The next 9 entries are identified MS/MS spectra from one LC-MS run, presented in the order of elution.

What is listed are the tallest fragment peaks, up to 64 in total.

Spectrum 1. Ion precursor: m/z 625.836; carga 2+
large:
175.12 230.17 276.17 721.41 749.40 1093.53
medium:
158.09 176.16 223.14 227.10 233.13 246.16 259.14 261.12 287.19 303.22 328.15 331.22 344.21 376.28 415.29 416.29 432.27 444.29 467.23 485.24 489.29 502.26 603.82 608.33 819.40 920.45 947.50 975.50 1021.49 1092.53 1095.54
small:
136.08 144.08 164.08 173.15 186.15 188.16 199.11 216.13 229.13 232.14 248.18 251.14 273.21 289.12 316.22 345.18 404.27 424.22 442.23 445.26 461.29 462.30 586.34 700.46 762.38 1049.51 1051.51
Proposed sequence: [+229.1629]-TTGPYPETR (confidence 99%)
Identified fragments: 136.08: imm(Y) | 158.09: y1-17 | 175.12: y1 | 199.11: int PE-28 | 227.10: int PE | 230.17: tag ion | 233.13: int PY-28 | 259.14: y2-17 | 261.12: int PY | 276.17: y2 | 303.22: a1 | 328.15: int PET | 331.22: b1 | 404.27: a2 | 432.27: b2 | 461.29: a3 | 485.24: y4-17 | 489.29: b3 | 502.26: y4 | 586.34: b4 | 721.41: a5 | 749.40: b5 | 762.38: y6 | 819.40: y7 | 920.45: y8 | 947.50: a7 | 975.50: b7

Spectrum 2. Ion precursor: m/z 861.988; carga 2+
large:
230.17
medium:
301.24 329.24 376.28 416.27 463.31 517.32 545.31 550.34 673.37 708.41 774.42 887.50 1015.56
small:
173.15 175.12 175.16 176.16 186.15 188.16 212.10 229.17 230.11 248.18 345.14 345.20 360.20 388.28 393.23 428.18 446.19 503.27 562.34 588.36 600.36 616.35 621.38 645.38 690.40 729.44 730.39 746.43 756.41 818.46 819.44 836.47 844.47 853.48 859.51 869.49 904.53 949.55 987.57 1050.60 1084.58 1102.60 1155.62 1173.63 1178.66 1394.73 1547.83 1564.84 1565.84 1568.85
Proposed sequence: [+229.1629]-VSEQTLQSASSK[+229.1629] (confidence 99%)
Identified fragments: 212.10: int QT-18 | 230.11: int QT | 230.17: tag ion | 301.24: a1 | 329.24: b1 | 345.14: int SEQ | 376.28: y1 | 388.28: a2 | 416.27: b2 | 446.19: int SEQT | 463.31: y2 | 517.32: a3 | 545.31: b3 | 550.34: y3 | 621.38: y4 | 645.38: a4 | 673.37: b4 | 690.40: y5-18 | 708.41: y5 | 746.43: a5 | 756.41: b5-18 | 774.42: b5 | 818.46: y6-18 | 819.44: y6-17 | 836.47: y6 | 853.48: precursor-17(2+) | 859.51: a6 | 869.49: b6-18 | 887.50: b6 | 949.55: y7 | 987.57: a7 | 1015.56: b7 | 1050.60: y8 | 1084.58: b8-18 | 1102.60: b8 | 1155.62: b9-18 | 1173.63: b9 | 1178.66: y9 | 1394.73: y11

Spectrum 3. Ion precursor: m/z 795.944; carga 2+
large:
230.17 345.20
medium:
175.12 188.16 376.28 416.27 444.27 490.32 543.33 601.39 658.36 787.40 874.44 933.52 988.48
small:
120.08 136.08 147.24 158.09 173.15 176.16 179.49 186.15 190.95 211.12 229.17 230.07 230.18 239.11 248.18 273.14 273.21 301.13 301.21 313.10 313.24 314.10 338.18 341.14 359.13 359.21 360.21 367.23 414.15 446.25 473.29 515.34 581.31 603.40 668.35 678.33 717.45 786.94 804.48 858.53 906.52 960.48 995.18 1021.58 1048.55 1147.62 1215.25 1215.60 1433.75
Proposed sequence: [+229.1629]-DVVDESNINK[+229.1629] (confidence 99%)
Identified fragments: 230.17: tag ion | 345.20: b1 | 376.28: y1 | 416.27: a2 | 444.27: b2 | 473.29: y2-17 | 490.32: y2 | 515.34: a3 | 543.33: b3 | 603.40: y3 | 658.36: b4 | 717.45: y4 | 786.94: precursor-18(2+) | 787.40: b5 | 804.48: y5 | 874.44: b6 | 933.52: y6 | 960.48: a7 | 988.48: b7 | 1048.55: y7 | 1147.62: y8 | 1215.60: b9

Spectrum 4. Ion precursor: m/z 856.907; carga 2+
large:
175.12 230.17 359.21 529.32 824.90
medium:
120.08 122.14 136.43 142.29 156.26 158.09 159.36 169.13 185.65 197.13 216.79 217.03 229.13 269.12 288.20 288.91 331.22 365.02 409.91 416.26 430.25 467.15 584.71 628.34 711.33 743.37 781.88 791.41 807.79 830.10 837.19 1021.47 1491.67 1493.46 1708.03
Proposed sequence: [+229.1629]-EAVFDDDM[+15.9949]EQLR (confidence 99%)
Identified fragments: 120.08: imm(F) | 158.09: y1-17 | 175.12: y1 | 230.17: tag ion | 288.20: y2 | 331.22: a1 | 359.21: b1 | 416.26: y3 | 430.25: b2 | 529.32: b3 | 628.34: y5-64 | 743.37: y6-64 | 791.41: b5 | 824.90: precursor-64(2+) | 1021.47: b7

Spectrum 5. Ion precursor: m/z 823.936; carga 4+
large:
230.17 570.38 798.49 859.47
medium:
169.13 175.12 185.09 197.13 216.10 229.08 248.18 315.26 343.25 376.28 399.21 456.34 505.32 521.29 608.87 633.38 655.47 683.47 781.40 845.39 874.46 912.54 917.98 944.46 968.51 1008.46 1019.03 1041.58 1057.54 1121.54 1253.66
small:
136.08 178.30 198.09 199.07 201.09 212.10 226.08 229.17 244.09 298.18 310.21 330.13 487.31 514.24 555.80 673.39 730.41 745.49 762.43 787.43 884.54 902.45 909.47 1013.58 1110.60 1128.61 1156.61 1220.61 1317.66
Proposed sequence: [+229.1629]-IINLDNESQTTSSSNNEK[+229.1629]PEQEK[+229.1629] (confidence 99%)
Identified fragments: 198.09: int SQ-18 | 216.10: int SQ | 226.08: int NE-18 | 230.17: tag ion | 244.09: int NE | 315.26: a1 | 343.25: b1 | 376.28: y1 | 456.34: b2 | 487.31: y2-18 | 505.32: y2 | 570.38: b3 | 608.87: y6(2+) | 633.38: y3 | 655.47: a4 | 673.39: y7(2+) | 683.47: b4 | 730.41: y8(2+) | 762.43: y4 | 787.43: y9(2+) | 798.49: b5 | 859.47: y5 | 874.46: y11(2+) | 884.54: a6 | 909.47: y12-17(2+) | 912.54: b6 | 917.98: y12(2+) | 968.51: y13(2+) | 1013.58: a7 | 1019.03: y14(2+) | 1041.58: b7 | 1110.60: b8-18 | 1128.61: b8

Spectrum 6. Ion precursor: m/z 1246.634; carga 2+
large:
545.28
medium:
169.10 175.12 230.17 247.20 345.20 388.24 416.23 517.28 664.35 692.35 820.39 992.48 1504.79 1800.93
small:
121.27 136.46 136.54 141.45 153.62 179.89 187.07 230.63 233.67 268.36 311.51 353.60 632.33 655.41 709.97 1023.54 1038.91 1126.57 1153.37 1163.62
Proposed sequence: [+229.1629]-DAEFPAEGLEVLATSSQQSQR (confidence 90%)
Identified fragments: 169.10: int PA | 175.12: y1 | 187.07: int EG | 230.17: tag ion | 345.20: b1 | 388.24: a2 | 416.23: b2 | 517.28: a3 | 545.28: b3 | 664.35: a4 | 692.35: b4 | 820.39: y7 | 992.48: y9

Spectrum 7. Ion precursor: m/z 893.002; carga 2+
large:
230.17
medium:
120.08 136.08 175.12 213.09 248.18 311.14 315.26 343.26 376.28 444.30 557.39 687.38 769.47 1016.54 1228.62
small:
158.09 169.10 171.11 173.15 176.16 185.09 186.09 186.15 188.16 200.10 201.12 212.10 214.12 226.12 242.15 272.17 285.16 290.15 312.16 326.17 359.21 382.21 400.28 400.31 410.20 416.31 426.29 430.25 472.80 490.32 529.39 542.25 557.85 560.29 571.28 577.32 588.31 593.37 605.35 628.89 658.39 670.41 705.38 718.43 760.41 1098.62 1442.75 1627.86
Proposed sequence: [+229.1629]-ITIPDLTDVNAIDR (confidence 99%)
Identified fragments: 158.09: y1-17 | 175.12: y1 | 185.09: int PD-28 | 186.09: int NA | 213.09: int PD | 214.12: int VN | 230.17: tag ion | 285.16: int VNA | 290.15: y2 | 315.26: a1 | 326.17: int IPD | 343.26: b1 | 416.31: a2 | 426.29: b2-18 | 444.30: b2 | 529.39: a3 | 542.25: int PDLTD | 557.39: b3 | 571.28: y5-17 | 588.31: y5 | 687.38: y6 | 769.47: b5 | 1016.54: y9 | 1098.62: b8 | 1228.62: y11 | 1442.75: y13

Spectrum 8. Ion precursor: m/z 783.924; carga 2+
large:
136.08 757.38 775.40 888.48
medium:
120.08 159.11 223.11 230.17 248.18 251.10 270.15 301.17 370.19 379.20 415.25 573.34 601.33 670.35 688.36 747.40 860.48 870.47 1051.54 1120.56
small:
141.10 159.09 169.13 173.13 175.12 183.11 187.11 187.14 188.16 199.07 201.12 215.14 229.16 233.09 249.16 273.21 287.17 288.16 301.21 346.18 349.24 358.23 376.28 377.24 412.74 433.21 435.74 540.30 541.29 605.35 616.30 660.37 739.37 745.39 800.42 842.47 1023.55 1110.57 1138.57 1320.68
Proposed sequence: [+229.1629]-AGGWSSIYSVTIP (confidence 99%)
Identified fragments: 136.08: imm(Y) | 159.09: imm(W) | 159.11: int SV-28 | 173.13: int SI-28 | 183.11: int SI-18 | 187.11: int SV | 187.14: int TI-28 | 201.12: int SI | 215.14: int TI | 223.11: int YS-28 | 229.16: y2 | 230.17: tag ion | 233.09: int YS-18 | 251.10: int YS | 270.15: int SSI-18 | 273.21: a1 | 288.16: int SSI | 301.21: b1 | 358.23: b2 | 415.25: b3 | 573.34: a4 | 601.33: b4 | 660.37: a5 | 670.35: b5-18 | 688.36: b5 | 747.40: a6 | 757.38: b6-18 | 775.40: b6 | 860.48: a7 | 870.47: b7-18 | 888.48: b7 | 1023.55: a8 | 1051.54: b8 | 1110.57: a9 | 1120.56: b9-18 | 1138.57: b9 | 1320.68: b11-18

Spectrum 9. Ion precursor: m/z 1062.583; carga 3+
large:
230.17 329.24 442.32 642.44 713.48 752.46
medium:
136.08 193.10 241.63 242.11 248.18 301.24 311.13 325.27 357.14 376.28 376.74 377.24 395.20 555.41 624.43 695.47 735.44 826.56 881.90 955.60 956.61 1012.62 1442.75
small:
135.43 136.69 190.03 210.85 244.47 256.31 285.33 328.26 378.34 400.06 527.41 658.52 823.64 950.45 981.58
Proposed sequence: [+229.1629]-VLLSAIEGIPGSDYVNANYIDGYRK[+229.1629] (confidence 90%)
Identified fragments: 136.08: imm(Y) | 230.17: tag ion | 242.11: int PGS | 301.24: a1 | 329.24: b1 | 357.14: int PGSD | 376.28: y1 | 376.74: y4(2+) | 442.32: b2 | 527.41: a3 | 555.41: b3 | 624.43: b4-18 | 642.44: b4 | 695.47: b5-18 | 713.48: b5 | 735.44: y4-17 | 752.46: y4 | 826.56: b6 | 955.60: b7 | 1012.62: b8 | 1442.75: y10

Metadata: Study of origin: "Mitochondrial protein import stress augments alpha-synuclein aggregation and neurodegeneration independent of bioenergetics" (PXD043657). The biological source of the sample is Mus musculus. Sample details: material: spinal cord, Triton X-100 insoluble fraction; extract: 0.5% Triton X-100 insoluble fraction. Digestion of the proteins employed trypsin. Instrument for these spectra: Orbitrap Fusion Lumos.